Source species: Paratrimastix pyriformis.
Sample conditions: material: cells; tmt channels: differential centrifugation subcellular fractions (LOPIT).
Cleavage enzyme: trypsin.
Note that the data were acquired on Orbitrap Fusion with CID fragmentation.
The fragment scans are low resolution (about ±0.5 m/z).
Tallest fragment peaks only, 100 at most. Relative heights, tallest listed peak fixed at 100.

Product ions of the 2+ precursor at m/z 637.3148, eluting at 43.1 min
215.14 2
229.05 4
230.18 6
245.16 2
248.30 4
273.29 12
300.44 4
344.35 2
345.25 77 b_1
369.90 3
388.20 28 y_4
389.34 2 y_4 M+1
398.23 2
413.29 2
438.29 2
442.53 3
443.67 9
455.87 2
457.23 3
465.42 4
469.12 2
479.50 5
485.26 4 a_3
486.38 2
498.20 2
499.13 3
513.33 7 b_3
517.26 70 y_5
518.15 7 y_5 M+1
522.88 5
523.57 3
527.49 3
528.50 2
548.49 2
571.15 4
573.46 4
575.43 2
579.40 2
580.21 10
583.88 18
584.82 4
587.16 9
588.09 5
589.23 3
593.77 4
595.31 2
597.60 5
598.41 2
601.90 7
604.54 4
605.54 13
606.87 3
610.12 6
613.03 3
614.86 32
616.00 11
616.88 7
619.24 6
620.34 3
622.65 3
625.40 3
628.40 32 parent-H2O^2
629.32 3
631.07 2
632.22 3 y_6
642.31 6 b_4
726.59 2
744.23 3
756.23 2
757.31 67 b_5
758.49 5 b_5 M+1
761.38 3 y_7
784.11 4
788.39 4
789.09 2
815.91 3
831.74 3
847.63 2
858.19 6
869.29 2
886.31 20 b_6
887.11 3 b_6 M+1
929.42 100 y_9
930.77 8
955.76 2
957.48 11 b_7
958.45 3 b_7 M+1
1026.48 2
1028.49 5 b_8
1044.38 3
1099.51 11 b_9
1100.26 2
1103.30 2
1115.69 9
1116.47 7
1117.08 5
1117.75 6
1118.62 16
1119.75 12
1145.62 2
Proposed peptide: [TMT6plex]-DPAEDEAAAR (confident)
Modified residues: a TMT 6/10/11-plex tag on the N-terminus; Formula: C49[13C]4H85N14[15N]O21; Monoisotopic mass: 1272.6149 Da; Bonds covered: 8 of 9; Protein: HEAT repeat-containing protein 1 (PAPYR_595, A0ABQ8UVW5); Protein's organism: Paratrimastix pyriformis